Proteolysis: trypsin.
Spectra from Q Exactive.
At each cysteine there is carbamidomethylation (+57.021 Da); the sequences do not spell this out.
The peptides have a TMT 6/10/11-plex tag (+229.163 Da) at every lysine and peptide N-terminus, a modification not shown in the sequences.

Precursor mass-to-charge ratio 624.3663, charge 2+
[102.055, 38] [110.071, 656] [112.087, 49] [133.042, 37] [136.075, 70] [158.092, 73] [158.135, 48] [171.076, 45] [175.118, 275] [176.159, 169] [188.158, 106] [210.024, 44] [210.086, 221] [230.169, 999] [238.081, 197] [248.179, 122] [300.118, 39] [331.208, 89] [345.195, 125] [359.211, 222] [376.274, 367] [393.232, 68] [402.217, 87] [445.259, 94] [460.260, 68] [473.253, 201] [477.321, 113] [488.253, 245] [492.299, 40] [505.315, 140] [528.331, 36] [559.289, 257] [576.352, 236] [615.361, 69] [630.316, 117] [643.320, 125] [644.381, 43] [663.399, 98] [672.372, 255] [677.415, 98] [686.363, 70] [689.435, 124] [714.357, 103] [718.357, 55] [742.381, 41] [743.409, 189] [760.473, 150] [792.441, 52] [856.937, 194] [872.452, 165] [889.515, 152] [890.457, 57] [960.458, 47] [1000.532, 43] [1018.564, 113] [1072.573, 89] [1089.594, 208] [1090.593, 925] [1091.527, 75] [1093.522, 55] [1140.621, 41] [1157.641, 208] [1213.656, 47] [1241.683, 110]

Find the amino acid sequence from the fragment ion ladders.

A neutral mass of 1246.718 Da follows from the precursor at m/z 624.3663 with charge 2+.

y series read C-terminus first; origin at water plus a proton (19.018):
y1 376.274: +357.256 = K(+229.16)
y2 505.315: +129.041 = E
y3 576.352: +71.037 = A
y4 689.435: +113.083 = L/I
y5 760.473: +71.038 = A
y6 889.515: +129.042 = E
What remains between the final y ion and the whole peptide (MH+)? 358.21 = E with the terminal +229.16

From a start of one proton (1.007), the b ions read from the N-terminal end:
b1 359.211: +358.204 = E with the terminal +229.16
b2 488.253: +129.042 = E
b3 559.289: +71.036 = A
b4 672.372: +113.083 = L/I
b5 743.409: +71.037 = A
b6 872.452: +129.043 = E
Going from the last b ion to the whole peptide (MH+ minus water): 357.26 = K(+229.16)

We match the spectrum to EEALAEK, calculated mass 1246.717 Da. The mass differences alone cannot distinguish L from I.

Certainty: 0.99
Fragment annotation: y(1) at 376.27, y(2) at 505.32, y(3) at 576.35, y(4) at 689.44, y(5) at 760.47, y(6) at 889.52, y(6)++ at 445.26, b(1) at 359.21, b(2) at 488.25, b(3) at 559.29, b(4) at 672.37, b(5) at 743.41, b(6) at 872.45, a(2) at 460.26, a(4) at 644.38, prec-H2O++ at 615.36, E immonium at 102.06, cleaved tag at 230.17